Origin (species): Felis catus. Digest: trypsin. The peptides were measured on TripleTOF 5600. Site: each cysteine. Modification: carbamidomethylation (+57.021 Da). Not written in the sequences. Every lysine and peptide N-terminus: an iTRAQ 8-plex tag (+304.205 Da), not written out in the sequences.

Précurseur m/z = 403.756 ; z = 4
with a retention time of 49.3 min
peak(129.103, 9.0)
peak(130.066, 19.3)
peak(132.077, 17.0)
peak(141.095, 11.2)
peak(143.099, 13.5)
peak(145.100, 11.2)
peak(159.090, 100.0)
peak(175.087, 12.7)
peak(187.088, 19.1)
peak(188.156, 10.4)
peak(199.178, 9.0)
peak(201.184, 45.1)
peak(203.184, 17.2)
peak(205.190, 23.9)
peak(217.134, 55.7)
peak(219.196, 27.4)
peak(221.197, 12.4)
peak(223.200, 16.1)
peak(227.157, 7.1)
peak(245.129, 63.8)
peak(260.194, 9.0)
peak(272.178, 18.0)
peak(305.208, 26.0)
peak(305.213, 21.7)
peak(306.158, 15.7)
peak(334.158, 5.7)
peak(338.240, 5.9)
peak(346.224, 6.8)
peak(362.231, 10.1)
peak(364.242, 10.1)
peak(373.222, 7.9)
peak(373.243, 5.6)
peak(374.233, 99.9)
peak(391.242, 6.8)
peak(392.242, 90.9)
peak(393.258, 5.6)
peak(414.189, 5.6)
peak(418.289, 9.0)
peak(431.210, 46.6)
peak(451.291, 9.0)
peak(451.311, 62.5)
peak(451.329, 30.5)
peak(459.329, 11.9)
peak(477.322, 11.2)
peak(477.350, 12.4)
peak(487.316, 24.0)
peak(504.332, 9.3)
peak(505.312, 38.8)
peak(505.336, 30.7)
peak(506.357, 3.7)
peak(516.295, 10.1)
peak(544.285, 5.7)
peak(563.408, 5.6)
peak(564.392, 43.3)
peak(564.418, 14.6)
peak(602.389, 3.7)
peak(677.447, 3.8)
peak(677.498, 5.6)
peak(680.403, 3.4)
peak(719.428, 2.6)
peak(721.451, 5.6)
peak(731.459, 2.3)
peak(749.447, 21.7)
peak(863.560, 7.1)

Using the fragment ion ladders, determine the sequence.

Converting the precursor at m/z 403.756 (4+) to neutral mass gives 1610.995 Da.

y series, reading in from the C-terminus, initial value water plus a proton (19.018):
y1 451.311: +432.293 = K(+304.21)
y2 564.392: +113.081 = L/I
y4 863.560: +299.168 = a gap, perhaps L/I + W
From the last y ion to the intact peptide (MH+): 748.44 = a gap that this step does not resolve

Starting from a proton (1.007), the b series reads from the N-terminus:
b1 392.242: +391.235 = S with the terminal +304.21
b2 505.336: +113.094 = L/I
b3 602.389: +97.053 = P
b4 749.447: +147.058 = F

From these steps alone: SLPF(299.168 Da)LK. L is written for L/I.

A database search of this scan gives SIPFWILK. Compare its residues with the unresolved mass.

The gap of 299.168 is WI, calculated 299.163.
Whole peptide: calculated 1611.001 Da, measured 1610.995.

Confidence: 99%
Peak labels:
* 159.090 = W immonium
* 305.213 = cleaved tag
* 364.242 = a1
* 392.242 = b1
* 451.311 = y1
* 477.322 = a2
* 487.316 = b2-H2O
* 505.336 = b2
* 544.285 = internal IPFW
* 564.392 = y2
* 602.389 = b3
* 677.498 = y3
* 721.451 = a4
* 749.447 = b4
* 863.560 = y4